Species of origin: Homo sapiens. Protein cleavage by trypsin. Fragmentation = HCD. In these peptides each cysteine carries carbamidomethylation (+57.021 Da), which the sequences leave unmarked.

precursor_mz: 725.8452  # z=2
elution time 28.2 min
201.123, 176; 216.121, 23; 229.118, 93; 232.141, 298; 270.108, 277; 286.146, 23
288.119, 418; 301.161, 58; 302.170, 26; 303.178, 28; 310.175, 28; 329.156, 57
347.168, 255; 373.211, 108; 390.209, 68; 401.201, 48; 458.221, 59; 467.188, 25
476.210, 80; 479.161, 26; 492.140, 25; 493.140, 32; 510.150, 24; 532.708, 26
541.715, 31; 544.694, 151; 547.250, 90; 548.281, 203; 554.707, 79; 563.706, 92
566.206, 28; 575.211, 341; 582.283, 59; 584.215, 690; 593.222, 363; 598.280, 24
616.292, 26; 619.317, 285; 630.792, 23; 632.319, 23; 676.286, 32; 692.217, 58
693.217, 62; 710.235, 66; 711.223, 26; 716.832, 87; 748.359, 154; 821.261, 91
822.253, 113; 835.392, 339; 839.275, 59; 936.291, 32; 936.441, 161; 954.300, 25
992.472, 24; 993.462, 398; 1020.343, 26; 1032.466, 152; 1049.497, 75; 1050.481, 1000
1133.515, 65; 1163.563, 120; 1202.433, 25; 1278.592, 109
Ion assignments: {"303.178": "y2", "390.209": "y3", "548.281": "y5", "619.317": "y6", "748.359": "y7", "835.392": "y8", "936.441": "y9", "993.462": "y10", "1050.481": "y11", "1163.563": "y12", "582.283": "y12++", "1278.592": "y13", "288.119": "b3", "401.201": "b4", "458.221": "b5", "616.292": "b7", "286.146": "y2-NH3", "1032.466": "y11-H2O", "630.792": "y13-H2O++", "270.108": "b3-H2O", "598.280": "b7-H2O", "373.211": "a4", "716.832": "precursor-H2O++", "201.123": "internal-DL-CO", "229.118": "internal-DL"}
Match: ATDLGGTSQ(deam)AGTSQR (prob. 99%)
Mods: deamidation on Q9 | Chemical formula: C56H95N19O26 | Theoretical neutral mass: 1449.6696 Da | Cleavages seen: 11 of 14 | Neutral mass: 1449.676 Da